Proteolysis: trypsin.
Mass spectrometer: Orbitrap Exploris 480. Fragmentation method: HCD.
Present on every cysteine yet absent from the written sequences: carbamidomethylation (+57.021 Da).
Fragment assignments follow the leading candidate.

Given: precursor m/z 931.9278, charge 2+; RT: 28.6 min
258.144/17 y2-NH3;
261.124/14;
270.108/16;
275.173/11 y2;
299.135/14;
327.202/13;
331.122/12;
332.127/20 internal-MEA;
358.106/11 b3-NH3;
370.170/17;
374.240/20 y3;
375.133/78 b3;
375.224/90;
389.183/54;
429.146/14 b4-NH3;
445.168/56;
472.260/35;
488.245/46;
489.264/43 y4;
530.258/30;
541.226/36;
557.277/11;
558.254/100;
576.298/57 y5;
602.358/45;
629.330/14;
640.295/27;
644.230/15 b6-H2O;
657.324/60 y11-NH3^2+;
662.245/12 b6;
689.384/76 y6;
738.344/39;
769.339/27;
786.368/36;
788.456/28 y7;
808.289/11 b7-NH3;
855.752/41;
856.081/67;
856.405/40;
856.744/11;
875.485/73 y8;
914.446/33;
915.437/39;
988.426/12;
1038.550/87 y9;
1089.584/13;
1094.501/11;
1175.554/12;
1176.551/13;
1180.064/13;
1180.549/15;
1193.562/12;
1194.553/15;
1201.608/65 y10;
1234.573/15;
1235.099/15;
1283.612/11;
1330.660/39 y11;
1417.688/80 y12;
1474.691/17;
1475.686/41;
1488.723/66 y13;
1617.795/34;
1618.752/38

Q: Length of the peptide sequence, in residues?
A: Residue count: 16.

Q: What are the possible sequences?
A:
- NMEASEYYSVLSDVQK [very strong]

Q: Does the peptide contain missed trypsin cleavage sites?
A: None present.